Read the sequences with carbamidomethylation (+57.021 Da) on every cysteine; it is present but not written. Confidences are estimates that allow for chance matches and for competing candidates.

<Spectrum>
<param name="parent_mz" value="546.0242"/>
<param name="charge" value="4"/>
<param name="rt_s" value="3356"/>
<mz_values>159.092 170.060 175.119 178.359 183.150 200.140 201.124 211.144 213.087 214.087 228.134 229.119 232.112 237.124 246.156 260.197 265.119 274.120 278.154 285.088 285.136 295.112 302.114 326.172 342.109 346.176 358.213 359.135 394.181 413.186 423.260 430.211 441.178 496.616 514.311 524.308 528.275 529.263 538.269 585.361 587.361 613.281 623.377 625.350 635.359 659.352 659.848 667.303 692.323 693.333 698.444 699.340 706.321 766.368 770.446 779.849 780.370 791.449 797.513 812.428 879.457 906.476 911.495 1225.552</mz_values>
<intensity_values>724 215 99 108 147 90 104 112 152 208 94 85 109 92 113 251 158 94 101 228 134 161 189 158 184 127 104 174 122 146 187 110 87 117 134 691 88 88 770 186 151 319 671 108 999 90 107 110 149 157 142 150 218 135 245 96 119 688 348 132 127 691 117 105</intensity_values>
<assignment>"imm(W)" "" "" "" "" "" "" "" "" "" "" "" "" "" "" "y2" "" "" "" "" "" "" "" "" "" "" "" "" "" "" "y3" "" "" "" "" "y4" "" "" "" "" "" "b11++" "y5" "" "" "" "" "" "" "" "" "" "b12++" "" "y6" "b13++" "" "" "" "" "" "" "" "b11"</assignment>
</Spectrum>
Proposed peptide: AAEEAHKEMLDWFVTYIK
Confidence in the match: very likely
Formula: C101H149N23O29S | Calculated monoisotopic mass: 2180.0612 Da | Precursor mass error: +3.0 ppm | Bond coverage: 6 of 17 | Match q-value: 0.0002 | Stretches of unproven order: A1-D11, I17-K18

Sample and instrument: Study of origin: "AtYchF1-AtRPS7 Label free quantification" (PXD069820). The sample is from Arabidopsis thaliana. Recorded for this sample: material: whole seedlings; time: 11 days old. The digest was prepared with trypsin. How were the spectra acquired? On Orbitrap Fusion Lumos, using HCD.